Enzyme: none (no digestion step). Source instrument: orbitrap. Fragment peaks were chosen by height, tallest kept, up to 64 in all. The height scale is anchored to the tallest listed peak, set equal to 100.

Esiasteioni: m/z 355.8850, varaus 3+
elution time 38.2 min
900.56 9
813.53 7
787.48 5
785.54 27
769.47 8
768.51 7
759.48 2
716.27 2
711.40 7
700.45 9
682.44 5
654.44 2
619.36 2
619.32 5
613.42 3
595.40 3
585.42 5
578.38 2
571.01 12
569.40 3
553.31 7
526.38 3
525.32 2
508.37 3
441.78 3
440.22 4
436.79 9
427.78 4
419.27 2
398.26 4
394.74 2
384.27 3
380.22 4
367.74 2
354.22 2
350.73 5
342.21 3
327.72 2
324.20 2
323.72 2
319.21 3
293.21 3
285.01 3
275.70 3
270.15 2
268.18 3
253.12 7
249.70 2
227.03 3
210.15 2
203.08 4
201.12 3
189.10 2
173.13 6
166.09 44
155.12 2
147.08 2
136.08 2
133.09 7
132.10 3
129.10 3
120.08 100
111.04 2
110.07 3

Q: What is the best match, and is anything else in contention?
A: KRKISSLSF
Posterior probability: 99%
Close rivals: none found

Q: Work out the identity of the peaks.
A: imm. F (120.08); y(1) (166.09); a(7) (785.54); b(8) (900.56); b(6) (700.45); b(7) (813.53); y(2) (253.12); int(IS-CO) (173.13); b(6)^2+ (350.73); a(5) (585.42); b(6)-H2O (682.44); b(7)-H2O^2+ (398.26); b(6)-NH3^2+ (342.21); b(5) (613.42); b(8)-H2O^2+ (441.78); b(5)-H2O (595.40); int(IS) (201.12); b(4) (526.38); b(4)-H2O (508.37); b(2)-NH3 (268.18)

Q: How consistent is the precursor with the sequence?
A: Against the calculated m/z of 355.8854, the error is -1.0 ppm.

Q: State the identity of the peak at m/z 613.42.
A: m/z 613.42: b(5), the first 5 residues (KRKIS), charge 1+.

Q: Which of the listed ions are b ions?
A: b4, b5, b6, b7 and b8.